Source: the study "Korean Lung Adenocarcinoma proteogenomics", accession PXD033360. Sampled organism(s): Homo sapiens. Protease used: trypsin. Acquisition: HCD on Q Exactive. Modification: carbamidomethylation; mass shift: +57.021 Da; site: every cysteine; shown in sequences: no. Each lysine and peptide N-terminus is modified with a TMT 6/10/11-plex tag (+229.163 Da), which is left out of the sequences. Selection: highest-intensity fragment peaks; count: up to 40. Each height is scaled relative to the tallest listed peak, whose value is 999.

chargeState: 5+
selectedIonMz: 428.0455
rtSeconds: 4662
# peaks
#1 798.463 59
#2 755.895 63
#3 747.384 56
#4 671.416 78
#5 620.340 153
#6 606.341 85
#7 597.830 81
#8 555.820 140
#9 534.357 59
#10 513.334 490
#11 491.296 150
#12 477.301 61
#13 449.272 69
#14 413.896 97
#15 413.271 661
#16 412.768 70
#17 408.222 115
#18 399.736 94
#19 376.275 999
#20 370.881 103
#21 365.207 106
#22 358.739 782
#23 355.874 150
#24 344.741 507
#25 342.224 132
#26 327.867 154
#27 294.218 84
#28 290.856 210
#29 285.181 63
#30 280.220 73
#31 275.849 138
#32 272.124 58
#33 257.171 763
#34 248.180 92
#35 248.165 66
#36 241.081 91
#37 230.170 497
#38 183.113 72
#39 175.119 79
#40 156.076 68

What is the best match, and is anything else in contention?
* KEHQEEVDGLHK - confident

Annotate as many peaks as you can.
mz,ion
230.170,cleaved tag
257.171,y2^2
272.124,internal VDG
285.181,b3^3
294.218,b1^2
327.867,b4^3
342.224,y4^2
358.739,b2^2
370.881,b5^3
376.275,y1
399.736,y5^2
413.896,b6^3
449.272,y6^2
491.296,b4^2
513.334,y2
555.820,b5^2
620.340,b6^2
747.384,b9-NH3^2
755.895,b9^2
798.463,y5

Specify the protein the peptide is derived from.
Keratin, type I cytoskeletal 20 (KRT20, P35900), residues 206 to 217.

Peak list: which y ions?
y1, y2, y4, y5 and y6.

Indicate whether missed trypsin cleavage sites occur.
1 (after K1).

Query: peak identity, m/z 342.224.
What appears at m/z 342.224 is y4^2, namely the last 4 residues (GLHK), charge 2+.